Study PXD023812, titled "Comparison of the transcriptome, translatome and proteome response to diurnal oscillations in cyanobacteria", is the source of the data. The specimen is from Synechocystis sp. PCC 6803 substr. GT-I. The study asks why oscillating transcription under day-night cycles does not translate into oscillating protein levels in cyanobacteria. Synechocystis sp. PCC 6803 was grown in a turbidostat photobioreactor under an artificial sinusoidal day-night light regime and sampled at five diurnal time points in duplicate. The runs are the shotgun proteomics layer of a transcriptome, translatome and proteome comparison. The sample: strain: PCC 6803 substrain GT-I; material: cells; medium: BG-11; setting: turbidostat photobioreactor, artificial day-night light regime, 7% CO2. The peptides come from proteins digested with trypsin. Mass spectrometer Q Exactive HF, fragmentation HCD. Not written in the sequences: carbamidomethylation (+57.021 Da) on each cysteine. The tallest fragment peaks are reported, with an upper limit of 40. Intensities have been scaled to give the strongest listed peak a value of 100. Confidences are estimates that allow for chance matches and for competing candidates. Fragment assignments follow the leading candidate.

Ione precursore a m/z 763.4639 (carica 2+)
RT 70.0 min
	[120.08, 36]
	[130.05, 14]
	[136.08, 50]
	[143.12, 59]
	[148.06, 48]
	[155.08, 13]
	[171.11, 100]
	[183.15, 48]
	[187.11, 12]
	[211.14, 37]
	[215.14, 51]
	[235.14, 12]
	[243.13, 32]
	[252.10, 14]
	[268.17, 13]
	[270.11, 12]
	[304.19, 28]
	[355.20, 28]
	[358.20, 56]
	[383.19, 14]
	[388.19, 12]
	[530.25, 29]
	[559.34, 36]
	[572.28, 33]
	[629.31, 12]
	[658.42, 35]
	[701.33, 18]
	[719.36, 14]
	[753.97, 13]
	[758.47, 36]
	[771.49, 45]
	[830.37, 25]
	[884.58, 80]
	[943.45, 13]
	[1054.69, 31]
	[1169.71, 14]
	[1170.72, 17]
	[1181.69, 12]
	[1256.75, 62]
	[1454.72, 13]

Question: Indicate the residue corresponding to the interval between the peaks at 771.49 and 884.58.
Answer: The two peaks differ by 113.09; this matches leucine or isoleucine (L/I), residue mass 113.08.

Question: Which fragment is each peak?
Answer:
  171.11 b2
  884.58 y8
  1256.75 y12
  143.12 a2
  771.49 y7
  559.34 y5
  658.42 y6
  1054.69 y10
  1170.72 y11 13C
  1169.71 y11

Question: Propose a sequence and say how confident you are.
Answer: AVVSDGILLVGELLK
Reliability: firm, 99%
Another precursor seems to contribute: YVPETLMPALTELEEAYYR, charge 3, m/z 763.38; its peaks: y4 572.28, y5 701.33, y6 830.37, y7 943.45, y12 1454.72